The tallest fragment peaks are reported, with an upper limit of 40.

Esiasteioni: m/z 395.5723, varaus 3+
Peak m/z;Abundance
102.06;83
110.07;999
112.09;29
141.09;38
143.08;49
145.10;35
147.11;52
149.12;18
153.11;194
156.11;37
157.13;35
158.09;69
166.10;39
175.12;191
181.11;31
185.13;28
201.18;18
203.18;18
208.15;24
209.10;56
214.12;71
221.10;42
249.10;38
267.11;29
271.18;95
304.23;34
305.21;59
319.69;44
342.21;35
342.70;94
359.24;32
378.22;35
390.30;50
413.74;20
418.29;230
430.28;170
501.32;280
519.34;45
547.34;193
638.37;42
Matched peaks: 175.12 y1 +R, 359.24 y3 +AL, 430.28 y4 +A, 501.32 y5 +A, 638.37 y6 +H, 319.69 y6^2+, 418.29 b1 +[iTRAQ8plex]-L, 547.34 b2 +E, 342.70 b3^2+ +H, 378.22 b4^2+ +A, 413.74 b5^2+ +A, 158.09 y1-17, 271.18 y2-17, 342.21 y3-17, 390.30 a1, 519.34 a2, 143.08 int AA, 157.13 int AL-28, 181.11 int HA-28, 185.13 int AL, 209.10 int HA, 214.12 int AAA, 249.10 int EH-18, 267.11 int EH, 102.06 imm E, 110.07 imm H, 112.09 imm R-17
Suggested sequence: [iTRAQ8plex]-LEHAAALR [firm]
Theoretical neutral mass: 1183.6980 Da
Precursor error: -2.5 ppm
Intensity explained: 84%
Order taken from the database: A6-L7

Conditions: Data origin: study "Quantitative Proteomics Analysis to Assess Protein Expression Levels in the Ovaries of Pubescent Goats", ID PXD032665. Origin (species): Capra hircus. The sample: strain: Anhui white goat; material: ovary; itraq mix: prepubertal and pubertal ovaries. Digestion: trypsin. MS/MS acquired on Q Exactive HF.